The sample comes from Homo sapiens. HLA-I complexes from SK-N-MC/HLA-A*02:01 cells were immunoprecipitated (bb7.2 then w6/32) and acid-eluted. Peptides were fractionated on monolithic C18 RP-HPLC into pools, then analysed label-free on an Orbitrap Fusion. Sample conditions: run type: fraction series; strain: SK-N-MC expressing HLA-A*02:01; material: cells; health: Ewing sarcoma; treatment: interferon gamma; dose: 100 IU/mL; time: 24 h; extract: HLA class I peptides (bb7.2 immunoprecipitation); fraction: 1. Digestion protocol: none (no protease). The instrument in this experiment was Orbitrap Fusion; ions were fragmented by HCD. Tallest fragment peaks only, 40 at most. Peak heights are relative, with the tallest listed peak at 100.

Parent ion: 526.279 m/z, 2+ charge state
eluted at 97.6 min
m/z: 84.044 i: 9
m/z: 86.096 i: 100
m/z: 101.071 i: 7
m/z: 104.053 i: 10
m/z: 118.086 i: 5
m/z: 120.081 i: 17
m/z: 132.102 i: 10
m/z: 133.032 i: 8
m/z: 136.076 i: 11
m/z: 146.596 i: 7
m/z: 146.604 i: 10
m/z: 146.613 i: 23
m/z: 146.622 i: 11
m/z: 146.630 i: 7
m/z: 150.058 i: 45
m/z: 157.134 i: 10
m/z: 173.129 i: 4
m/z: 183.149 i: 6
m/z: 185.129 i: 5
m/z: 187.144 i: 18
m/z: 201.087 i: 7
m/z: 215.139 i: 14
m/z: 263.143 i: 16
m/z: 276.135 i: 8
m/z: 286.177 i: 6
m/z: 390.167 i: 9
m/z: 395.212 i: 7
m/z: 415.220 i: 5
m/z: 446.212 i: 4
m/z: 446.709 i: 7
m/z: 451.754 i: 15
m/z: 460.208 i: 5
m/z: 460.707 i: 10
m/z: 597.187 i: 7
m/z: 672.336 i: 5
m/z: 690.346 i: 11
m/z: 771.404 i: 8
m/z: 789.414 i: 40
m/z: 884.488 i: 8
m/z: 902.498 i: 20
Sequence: TLAEFQVIM
Chance of being right: 0.99
Close rivals: n/a
Elemental formula: C48H78N10O14S | Theoretical neutral mass: 1050.5420 Da | Cleavages seen: 6 of 8 | Source protein: TRPM8 channel-associated factor 1 (TCAF1, Q9Y4C2) | Measured neutral mass: 1050.543 Da
Peak identities: 84.044 [E-H2O immonium], 86.096 [L/I immonium], 101.071 [Q immonium], 104.053 [M immonium], 120.081 [F immonium], 150.058 [y1], 157.134 [internal LA-CO], 185.129 [internal LA], 187.144 [a2], 201.087 [internal AE], 215.139 [b2], 263.143 [y2], 276.135 [internal FQ], 286.177 [b3], 415.220 [b4], 672.336 [b6-H2O], 690.346 [b6], 771.404 [b7-H2O], 789.414 [b7], 884.488 [b8-H2O], 902.498 [b8]